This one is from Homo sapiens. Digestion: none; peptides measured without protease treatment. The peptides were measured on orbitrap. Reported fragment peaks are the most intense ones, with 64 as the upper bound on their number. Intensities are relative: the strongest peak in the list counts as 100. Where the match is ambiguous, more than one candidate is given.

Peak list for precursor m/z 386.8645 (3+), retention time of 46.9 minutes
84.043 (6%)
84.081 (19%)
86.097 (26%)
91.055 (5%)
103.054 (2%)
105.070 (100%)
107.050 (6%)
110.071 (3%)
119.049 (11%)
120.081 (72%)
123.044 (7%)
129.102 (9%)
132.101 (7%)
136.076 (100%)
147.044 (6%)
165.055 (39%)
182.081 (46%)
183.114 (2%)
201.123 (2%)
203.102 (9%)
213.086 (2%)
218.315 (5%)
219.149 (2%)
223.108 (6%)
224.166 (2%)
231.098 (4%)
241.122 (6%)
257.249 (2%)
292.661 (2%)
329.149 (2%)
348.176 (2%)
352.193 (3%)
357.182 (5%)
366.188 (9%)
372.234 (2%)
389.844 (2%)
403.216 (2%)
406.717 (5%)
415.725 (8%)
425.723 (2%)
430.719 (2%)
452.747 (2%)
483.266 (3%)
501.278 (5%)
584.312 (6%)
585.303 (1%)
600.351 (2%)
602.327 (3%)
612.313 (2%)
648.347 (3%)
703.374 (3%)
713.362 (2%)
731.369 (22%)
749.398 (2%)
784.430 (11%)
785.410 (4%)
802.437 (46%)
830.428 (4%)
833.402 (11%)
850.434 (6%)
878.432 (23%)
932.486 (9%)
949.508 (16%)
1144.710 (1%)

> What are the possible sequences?
RSKETEVFY
Confidence in the match: secure

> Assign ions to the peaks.
imm(E-H2O) (84.043), imm(K-NH3) (84.081), imm(F) (120.081), imm(Y) (136.076), y1 (182.081), internal-ET-CO (203.102), internal-ET-H2O (213.086), internal-ET (231.098), b5-H2O(2+) (292.661), y2 (329.149), b6-H2O(2+) (357.182), b6(2+) (366.188), b3 (372.234), b7-H2O(2+) (406.717), b7(2+) (415.725), b4-H2O (483.266), b4 (501.278), b5-H2O (584.312), b5-NH3 (585.303), b5 (602.327), a6 (703.374), b6-H2O (713.362), b6 (731.369), a7 (802.437), b7 (830.428)

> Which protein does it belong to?
Endothelial PAS domain-containing protein 1 (EPAS1, Q99814), residues 27 to 35.

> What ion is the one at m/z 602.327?
At m/z 602.327 the ion is b5, which denotes the first 5 residues (RSKET), charge 1+.

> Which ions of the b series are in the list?
b3, b4, b5, b6 and b7.